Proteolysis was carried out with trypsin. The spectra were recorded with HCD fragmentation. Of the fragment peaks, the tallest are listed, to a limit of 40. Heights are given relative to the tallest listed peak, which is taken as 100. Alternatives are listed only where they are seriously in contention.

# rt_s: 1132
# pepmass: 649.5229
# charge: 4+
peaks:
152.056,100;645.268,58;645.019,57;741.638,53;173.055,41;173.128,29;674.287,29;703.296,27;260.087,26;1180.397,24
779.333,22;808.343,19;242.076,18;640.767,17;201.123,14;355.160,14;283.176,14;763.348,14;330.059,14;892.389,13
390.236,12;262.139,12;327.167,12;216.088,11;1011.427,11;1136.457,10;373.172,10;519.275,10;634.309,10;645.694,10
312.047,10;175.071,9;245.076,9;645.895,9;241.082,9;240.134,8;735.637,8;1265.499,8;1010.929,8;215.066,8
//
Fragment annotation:
mz,ion
262.139,y2
390.236,y3
519.275,y4
634.309,y5
763.348,y6
892.389,y7
1136.457,y9
1265.499,y10
1010.929,y17++
674.287,y17+++
703.296,y18+++
741.638,y19+++
779.333,y20+++
808.343,y21+++
173.055,b2
260.087,b3
373.172,b4
242.076,b3-H2O
355.160,b4-H2O
645.019,precursor-H2O++++
645.268,precursor-NH3++++
173.128,SL-CO internal
201.123,SL internal
245.076,ED internal
283.176,PGK internal
1011.427,y17++ iso1
First choice: N(+0.98)GSLDSPGKQDTEEDEEEDEKDK
ID confidence: firm
Calculated monoisotopic mass: 2594.0627 Da
Precursor error: -0.1 ppm
Bonds covered: 13 of 22
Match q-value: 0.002